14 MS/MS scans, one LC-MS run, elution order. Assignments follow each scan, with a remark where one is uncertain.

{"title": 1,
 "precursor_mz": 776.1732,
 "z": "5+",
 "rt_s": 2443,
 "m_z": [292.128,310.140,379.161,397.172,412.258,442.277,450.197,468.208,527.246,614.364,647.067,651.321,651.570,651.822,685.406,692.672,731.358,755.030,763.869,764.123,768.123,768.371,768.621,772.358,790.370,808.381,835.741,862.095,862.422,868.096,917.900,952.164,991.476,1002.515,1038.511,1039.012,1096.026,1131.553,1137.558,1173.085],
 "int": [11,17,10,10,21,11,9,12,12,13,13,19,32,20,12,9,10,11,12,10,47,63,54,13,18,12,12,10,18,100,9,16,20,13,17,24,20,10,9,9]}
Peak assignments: internal PPD 310.14 | internal YQS 379.16 | internal SPPD 397.17 | y4 412.26 | internal AYQS 450.20 | internal PPDSA 468.21 | internal PGSVAN(deam) 527.25 | y21^3 692.67 | b8-18 790.37 | b8 808.38 | y26^3 835.74 | y27^3 868.10 | y31^3 991.48 | y10 1002.52 | y21^2 1038.51 | y21^2 M+1 1039.01 | y22^2 1096.03 | y23^2 1131.55
Best hit: IAYQSSASPPDSAPGSVAN(deam)GHGGGRSQHTVDTTSSVPAPK
Reliability: 0.50
Next best: -

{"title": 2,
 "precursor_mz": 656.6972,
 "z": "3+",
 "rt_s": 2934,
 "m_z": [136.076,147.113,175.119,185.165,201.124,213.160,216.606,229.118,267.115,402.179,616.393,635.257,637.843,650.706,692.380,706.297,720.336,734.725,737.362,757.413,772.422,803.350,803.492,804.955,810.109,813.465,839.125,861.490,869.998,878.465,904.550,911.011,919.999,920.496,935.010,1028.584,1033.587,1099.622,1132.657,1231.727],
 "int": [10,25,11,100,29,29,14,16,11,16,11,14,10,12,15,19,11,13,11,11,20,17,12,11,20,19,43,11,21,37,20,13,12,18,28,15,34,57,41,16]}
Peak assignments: y1 147.11 | a2 185.17 | internal SL 201.12 | b2 213.16 | internal VE 229.12 | b7-17 720.34 | b7 737.36 | y7 803.49 | y16^2 878.47 | y8 904.55 | y17^2 935.01 | y9 1033.59 | y10 1132.66 | y11 1231.73
Best hit: VLN(-nh3)GNQQVVETSLKQTVK
Reliability: 0.15
Next best: VLNGN(-nh3)QQVVETSLKQTVK (confidence 0.15)

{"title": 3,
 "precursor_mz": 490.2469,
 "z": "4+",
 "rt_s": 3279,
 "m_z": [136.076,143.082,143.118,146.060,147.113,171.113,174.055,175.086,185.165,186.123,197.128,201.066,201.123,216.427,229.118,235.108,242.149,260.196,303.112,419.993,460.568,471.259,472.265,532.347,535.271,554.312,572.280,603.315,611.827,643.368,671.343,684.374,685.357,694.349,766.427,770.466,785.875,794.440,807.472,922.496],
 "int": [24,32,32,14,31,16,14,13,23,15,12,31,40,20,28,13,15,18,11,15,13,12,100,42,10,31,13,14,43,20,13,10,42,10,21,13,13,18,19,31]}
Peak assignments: b2 143.08 | y1 147.11 | b3 242.15 | y2 260.20 | y5 532.35 | y10^2 554.31 | y11-17^2 603.32 | y11^2 611.83 | y12^2 685.36 | y13-17^2 785.88 | y7 807.47 | y8 922.50
Best hit: AAVEW(diox)FDGKDFQGSKLK
Reliability: 0.85
Next best: -

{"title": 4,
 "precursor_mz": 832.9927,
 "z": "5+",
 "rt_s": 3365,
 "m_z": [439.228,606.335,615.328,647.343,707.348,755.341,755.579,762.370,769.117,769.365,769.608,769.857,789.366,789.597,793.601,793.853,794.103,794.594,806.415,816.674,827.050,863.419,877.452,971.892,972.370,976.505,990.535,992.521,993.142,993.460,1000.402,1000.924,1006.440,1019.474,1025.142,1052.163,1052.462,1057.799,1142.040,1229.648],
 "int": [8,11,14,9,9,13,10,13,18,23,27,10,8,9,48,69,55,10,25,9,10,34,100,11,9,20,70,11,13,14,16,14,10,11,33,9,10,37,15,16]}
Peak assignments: b9^2 439.23 | b6 606.34 | y11^2 615.33 | y5 647.34 | y6 762.37 | b8 806.42 | y7 863.42 | b9 877.45 | y8 976.51 | b10 990.54 | y26^3 1006.44 | y28^3 1057.80 | y11 1229.65
Best hit: AVAVHQAEALPGPS(ph)LDQWHRSAGEDNDGPVLTDEQKSR
Reliability: 0.45
Next best: AVAVHQAEALPGPSLDQWHRS(ph)AGEDNDGPVLTDEQKSR (confidence 0.35)

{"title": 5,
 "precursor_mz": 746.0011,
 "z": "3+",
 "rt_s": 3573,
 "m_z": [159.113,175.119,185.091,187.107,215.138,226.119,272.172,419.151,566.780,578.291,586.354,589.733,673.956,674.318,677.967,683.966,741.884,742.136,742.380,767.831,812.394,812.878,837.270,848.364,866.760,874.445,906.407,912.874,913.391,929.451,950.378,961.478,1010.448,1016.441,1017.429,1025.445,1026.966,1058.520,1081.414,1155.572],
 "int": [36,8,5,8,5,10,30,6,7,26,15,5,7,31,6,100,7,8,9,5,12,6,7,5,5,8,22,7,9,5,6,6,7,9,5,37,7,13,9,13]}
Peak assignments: a2 159.11 | y1 175.12 | internal PS 185.09 | b2 187.11 | internal PQ 226.12 | y11^2 578.29 | y6 674.32 | y18^3 683.97 | y15^2 848.36 | y8 874.45 | b8 950.38 | y9 961.48 | y18-18^2 1016.44 | y18^2 1025.45 | y10 1058.52 | b9 1081.41 | y11 1155.57
Best hit: SVPQEEEIMPPSSLPSNNSR + a calcium ion in place of two protons (+37.947 Da) (site open)
Reliability: 0.90
Next best: -

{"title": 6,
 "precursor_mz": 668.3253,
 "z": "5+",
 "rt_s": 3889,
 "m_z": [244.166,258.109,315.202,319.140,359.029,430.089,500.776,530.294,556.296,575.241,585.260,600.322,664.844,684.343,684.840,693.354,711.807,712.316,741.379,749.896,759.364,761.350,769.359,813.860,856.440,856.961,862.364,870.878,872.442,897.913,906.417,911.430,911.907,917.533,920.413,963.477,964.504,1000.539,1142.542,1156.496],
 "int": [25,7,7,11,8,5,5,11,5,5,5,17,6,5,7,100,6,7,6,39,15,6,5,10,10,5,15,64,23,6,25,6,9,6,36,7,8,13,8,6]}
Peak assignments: y2 244.17 | internal GEA 258.11 | y3 315.20 | b3 319.14 | y9^2 500.78 | y5 530.29 | y10-17^2 556.30 | internal PSQSAN 585.26 | y11^2 600.32 | y12^2 664.84 | y13-18^2 684.34 | y13-17^2 684.84 | y13^2 693.35 | y14-17^2 741.38 | y14^2 749.90 | y7 759.36 | b15^2 813.86 | b16-17^2 862.36 | b16^2 870.88 | y8 872.44 | b17-17^2 911.91 | b17^2 920.41 | y9 1000.54 | b10 1156.50
Best hit: NGFIQSLKDDPSQSANVLGEAQKLNDSQAPK with a calcium ion in place of two protons (+37.947 Da) (unlocalised)
Reliability: 0.40
Next best: -

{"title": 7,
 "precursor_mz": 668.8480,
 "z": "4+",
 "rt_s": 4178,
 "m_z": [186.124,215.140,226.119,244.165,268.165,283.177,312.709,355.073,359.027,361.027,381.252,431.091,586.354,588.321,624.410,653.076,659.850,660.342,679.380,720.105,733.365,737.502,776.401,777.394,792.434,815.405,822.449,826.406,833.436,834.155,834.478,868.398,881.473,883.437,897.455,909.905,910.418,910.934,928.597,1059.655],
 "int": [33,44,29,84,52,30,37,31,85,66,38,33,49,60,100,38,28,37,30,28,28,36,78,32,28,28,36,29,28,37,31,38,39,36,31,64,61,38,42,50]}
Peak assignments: none made
Best hit: no reliable match

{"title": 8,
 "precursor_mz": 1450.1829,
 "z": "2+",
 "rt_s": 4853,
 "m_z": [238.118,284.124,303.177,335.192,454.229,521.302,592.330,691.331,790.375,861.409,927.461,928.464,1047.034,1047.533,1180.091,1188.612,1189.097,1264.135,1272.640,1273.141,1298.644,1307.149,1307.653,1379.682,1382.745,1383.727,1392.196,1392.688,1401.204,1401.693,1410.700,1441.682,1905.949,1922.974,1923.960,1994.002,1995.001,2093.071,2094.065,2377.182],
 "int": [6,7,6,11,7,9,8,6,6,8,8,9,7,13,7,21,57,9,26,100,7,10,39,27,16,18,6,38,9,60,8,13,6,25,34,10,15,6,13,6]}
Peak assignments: internal PAD 284.12 | y3 335.19 | internal PADVA 454.23 | y5 521.30 | y6 592.33 | y19^2 1047.03 | y19^2 M+1 1047.53 | y22-17^2 1180.09 | y22^2 1188.61 | y24-17^2 1264.14 | y24^2 1272.64 | y25-98^2 1307.15 | y12 1382.75 | prec-98^2 1401.20 | prec-17^2 1441.68 | y17-17 1905.95 | y17 1922.97 | y18 1994.00 | y18 M+1 1995.00 | y19 2093.07 | y19 M+1 2094.07
Best hit: STS(ph)PAPADVAPAQEDLRTFSWASVTSK
Reliability: 0.45
Next best: S(ph)TSPAPADVAPAQEDLRTFSWASVTSK (confidence 0.45)

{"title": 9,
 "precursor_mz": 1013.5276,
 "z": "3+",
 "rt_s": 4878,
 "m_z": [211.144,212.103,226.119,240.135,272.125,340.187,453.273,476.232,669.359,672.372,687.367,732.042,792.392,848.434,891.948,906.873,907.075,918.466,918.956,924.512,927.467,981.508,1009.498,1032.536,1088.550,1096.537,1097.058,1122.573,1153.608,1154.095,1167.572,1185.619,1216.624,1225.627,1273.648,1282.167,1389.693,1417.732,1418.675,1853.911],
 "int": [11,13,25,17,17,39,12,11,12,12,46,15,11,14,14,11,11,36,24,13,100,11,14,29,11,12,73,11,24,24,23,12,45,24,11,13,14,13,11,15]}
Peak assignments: internal LP 211.14 | internal VN(deam)G 272.13 | internal PLE 340.19 | internal PLEL 453.27 | y5 476.23 | b7-18 669.36 | b7 687.37 | b17^2 848.43 | b18^2 891.95 | b19-18^2 918.47 | b19-17^2 918.96 | b19^2 927.47 | b21^2 1032.54 | b22-17^2 1088.55 | b22^2 1097.06 | b12 1153.61 | b25-18^2 1216.62 | b25^2 1225.63 | b26-17^2 1273.65 | b26^2 1282.17 | b29^2 1417.73 | b19 1853.91
Best hit: GDSVSKLPKGPSENGELSAPLELGSLVN(deam)GVS
Reliability: 0.80
Next best: GDSVSKLPKGPSENGELSAPLELGSLVNGVS with an M+1 precursor (confidence 0.05)

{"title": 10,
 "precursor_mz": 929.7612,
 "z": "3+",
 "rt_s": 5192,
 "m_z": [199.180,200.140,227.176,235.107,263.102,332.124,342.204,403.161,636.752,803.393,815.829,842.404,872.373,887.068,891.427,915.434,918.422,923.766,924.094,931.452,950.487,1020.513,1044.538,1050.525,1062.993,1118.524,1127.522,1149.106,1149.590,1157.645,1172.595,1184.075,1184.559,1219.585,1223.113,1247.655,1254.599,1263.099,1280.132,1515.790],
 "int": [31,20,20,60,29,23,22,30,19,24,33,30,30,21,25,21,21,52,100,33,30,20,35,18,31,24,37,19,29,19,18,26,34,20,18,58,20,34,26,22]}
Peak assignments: internal LL-28 199.18 | internal LL 227.18 | a2 235.11 | b2 263.10 | b3-18 332.12 | b4-18 403.16 | y6 803.39 | y21^3 842.40 | y22^3 891.43 | prec-18^3 923.77 | prec-17^3 924.09 | y7 931.45 | y8 1044.54 | y17^2 1062.99 | y18-18^2 1118.52 | y18^2 1127.52 | y9 1157.65 | y19^2 1184.08 | y20^2 1219.59 | y21-17^2 1254.60 | y21^2 1263.10 | y12 1515.79
Best hit: DFSALESQLQDTQELLQEENRQK and a calcium ion in place of two protons (+37.947 Da), position not fixed by the fragments
Reliability: 0.40
Next best: -

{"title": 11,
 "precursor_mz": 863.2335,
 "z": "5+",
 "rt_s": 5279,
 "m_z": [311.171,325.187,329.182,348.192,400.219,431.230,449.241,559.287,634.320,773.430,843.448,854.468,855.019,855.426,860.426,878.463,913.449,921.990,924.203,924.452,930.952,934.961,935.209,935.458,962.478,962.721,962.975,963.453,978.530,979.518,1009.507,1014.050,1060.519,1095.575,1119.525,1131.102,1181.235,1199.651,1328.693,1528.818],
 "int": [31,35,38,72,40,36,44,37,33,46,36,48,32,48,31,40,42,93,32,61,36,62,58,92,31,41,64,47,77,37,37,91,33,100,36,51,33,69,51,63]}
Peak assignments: y3-17 329.18 | b3 348.19 | b4-18 431.23 | b4 449.24 | b5-18 559.29 | y18^2 1009.51 | y10 1119.53
Best hit: SFLTQPVTLLDIYTHWQQTSELGQKQKAEDDETLQAK with a sodium ion in place of a proton (+21.982 Da); the site is not settled
Reliability: 0.40
Next best: -

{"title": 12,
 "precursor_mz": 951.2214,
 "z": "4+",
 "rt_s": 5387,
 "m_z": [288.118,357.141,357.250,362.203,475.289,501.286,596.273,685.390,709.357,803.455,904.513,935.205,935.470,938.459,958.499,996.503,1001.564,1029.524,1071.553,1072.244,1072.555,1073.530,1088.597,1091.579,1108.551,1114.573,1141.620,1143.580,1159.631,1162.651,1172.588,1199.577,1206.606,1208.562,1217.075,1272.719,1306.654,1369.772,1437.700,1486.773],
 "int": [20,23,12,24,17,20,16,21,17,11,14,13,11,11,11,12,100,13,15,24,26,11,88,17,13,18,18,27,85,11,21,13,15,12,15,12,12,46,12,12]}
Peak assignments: b3 288.12 | b4-18 357.14 | y4 362.20 | y5 475.29 | y10^2 501.29 | y14^2 685.39 | y9 904.51 | y10 1001.56 | y30^3 1071.55 | y11 1088.60 | y12-18 1141.62 | y12 1159.63 | b12-18 1172.59 | b22-17^2 1208.56 | b22^2 1217.08 | y13 1272.72 | y24^2 1306.65 | y14 1369.77
Best hit: ADTSSQGALVFLSKDYEIENQNPLASPTNTLLGSAK with a sodium ion in place of a proton (+21.982 Da); the site is not settled
Reliability: 0.40
Next best: -

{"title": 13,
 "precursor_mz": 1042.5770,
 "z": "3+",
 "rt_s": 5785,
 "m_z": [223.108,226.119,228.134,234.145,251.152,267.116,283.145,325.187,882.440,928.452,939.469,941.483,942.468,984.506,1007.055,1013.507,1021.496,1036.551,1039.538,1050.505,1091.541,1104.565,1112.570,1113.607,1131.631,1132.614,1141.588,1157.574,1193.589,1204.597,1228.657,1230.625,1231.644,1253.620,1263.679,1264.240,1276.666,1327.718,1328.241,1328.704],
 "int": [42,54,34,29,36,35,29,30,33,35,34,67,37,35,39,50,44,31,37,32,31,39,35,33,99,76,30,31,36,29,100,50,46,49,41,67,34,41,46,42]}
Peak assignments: none made
Best hit: unknown

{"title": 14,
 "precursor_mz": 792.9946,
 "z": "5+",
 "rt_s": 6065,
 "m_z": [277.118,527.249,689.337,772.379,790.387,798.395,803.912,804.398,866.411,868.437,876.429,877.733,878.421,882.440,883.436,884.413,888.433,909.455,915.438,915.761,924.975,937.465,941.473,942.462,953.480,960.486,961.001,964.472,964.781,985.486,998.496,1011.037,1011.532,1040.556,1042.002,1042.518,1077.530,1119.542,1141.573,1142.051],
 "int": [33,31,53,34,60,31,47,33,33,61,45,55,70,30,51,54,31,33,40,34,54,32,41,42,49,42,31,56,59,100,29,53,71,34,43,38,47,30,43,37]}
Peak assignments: b7 689.34 | b8-18 772.38 | b8 790.39 | y14^2 868.44 | a9 909.46 | b9 937.47 | y16^2 985.49 | y8-18 1011.53 | y17^2 1042.00 | y18^2 1077.53 | y19^2 1141.57
Best hit: SRGMGTVTFEQAIEAVQAISM(ox)FNGQFLFDRPMHVK with an M+2 precursor
Reliability: 0.40
Next best: SRGMGTVTFEQAIEAVQAISMFNGQFLFDRPM(ox)HVK with an M+2 precursor (confidence 0.20)

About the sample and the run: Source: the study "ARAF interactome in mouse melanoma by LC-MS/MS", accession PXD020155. The analysed material came from Mus musculus. Experimental condition: strain: NRAS-mutated mouse melanoma cells; material: cultured melanoma cells; medium: HAM F-12 with 10% fetal bovine serum; extract: anti-ARAF immunoprecipitation, on-bead tryptic digest. Protease: trypsin. Tandem mass spectra were obtained on Q Exactive HF-X by means of HCD fragmentation.